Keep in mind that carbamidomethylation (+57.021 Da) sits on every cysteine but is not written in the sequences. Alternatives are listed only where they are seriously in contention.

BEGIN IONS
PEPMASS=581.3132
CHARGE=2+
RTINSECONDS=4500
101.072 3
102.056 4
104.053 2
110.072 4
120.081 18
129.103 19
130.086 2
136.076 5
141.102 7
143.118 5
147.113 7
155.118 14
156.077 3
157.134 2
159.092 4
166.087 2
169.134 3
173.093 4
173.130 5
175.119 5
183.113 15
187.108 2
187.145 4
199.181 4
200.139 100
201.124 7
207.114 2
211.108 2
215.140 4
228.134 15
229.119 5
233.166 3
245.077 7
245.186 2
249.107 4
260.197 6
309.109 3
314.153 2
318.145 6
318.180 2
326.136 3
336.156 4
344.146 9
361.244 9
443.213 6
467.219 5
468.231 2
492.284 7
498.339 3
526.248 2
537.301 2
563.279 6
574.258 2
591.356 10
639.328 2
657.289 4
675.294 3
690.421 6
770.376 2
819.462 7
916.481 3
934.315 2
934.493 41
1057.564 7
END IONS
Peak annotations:
| m/z | ion |
|---|---|
| 147.113 | y1 |
| 260.197 | y2 |
| 361.244 | y3 |
| 492.284 | y4 |
| 591.356 | y5 |
| 690.421 | y6 |
| 819.462 | y7 |
| 934.493 | y8 |
| 228.134 | b2 |
| 129.103 | y1-18 |
| 130.086 | y1-17 |
| 916.481 | y8-18 |
| 211.108 | b2-17 |
| 326.136 | b3-17 |
| 200.139 | a2 |
| 187.145 | TL-28 internal |
| 201.124 | ID-28 internal |
| 215.140 | TL internal |
| 229.119 | ID internal |
| 245.077 | DE internal |
| 344.146 | DEV internal |
| 443.213 | DEVV internal |
| 102.056 | imm. E |
| 104.053 | imm. M |
First choice: NIDEVVMTLK
Chance of being right: 99%
Mods: none
Precursor error: +0.6 ppm
Intensity explained: 62%
Bond coverage: 8 of 9
From protein: Coatomer subunit beta (AXG93_369s1130, A0A176VSJ2)
Organism: Marchantia polymorpha
Precursor neutral mass: 1160.612 Da

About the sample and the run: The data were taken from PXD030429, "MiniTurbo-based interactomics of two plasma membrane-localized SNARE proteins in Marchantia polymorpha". This one is from Marchantia polymorpha. Digestion enzyme: trypsin. Note that the data were acquired on Q Exactive with HCD fragmentation.